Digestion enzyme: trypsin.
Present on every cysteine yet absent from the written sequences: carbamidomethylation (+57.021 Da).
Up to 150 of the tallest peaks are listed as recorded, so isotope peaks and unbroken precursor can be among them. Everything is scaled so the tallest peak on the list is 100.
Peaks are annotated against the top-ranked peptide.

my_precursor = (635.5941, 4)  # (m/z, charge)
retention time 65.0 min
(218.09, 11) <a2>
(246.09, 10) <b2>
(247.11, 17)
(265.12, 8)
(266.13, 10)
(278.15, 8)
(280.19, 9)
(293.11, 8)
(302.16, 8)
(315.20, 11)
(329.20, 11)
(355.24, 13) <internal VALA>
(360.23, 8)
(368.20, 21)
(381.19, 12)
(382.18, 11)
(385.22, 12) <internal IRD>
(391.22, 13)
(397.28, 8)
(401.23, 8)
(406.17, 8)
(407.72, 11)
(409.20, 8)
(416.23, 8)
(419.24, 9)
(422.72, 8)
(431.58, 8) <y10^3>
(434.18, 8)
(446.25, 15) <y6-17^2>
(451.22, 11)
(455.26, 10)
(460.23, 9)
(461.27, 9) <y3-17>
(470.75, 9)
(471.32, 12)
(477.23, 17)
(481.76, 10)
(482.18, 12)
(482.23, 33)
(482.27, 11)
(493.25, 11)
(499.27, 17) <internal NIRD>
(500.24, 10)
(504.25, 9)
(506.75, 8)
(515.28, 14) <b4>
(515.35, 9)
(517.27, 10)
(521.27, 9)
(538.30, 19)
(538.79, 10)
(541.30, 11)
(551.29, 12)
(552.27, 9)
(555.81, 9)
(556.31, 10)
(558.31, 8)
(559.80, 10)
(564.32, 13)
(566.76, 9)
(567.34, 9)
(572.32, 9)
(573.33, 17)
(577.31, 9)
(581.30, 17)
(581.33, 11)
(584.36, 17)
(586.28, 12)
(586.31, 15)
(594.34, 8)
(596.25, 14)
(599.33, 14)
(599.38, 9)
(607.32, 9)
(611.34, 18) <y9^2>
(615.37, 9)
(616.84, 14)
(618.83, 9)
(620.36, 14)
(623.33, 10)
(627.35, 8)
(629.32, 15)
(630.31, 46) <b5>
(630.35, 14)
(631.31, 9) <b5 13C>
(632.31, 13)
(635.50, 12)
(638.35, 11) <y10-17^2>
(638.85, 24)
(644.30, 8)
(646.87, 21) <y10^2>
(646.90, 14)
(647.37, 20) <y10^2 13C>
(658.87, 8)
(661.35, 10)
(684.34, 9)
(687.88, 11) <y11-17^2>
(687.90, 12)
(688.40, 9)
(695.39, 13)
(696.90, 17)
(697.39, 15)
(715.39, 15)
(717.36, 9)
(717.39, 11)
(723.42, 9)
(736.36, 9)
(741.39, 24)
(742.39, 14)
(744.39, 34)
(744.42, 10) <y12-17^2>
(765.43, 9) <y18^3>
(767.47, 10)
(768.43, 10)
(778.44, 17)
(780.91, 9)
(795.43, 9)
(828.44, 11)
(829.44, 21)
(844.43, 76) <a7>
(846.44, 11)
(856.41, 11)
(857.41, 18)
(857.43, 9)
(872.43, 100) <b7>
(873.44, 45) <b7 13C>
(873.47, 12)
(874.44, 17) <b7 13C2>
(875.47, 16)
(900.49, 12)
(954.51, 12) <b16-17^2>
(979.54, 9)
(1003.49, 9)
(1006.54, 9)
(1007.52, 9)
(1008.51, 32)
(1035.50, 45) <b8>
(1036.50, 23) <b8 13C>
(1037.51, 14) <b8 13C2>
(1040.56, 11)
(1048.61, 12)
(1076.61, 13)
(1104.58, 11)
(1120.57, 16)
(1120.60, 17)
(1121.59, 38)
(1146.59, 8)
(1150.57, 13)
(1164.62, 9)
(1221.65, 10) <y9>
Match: MNIRDLEYLVALAEHRHFRR
Probability correct: 0.90
Modified residues: none | Mass error: +3.3 ppm | Intensity explained: 29% | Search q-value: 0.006 | Observed mass: 2538.347 Da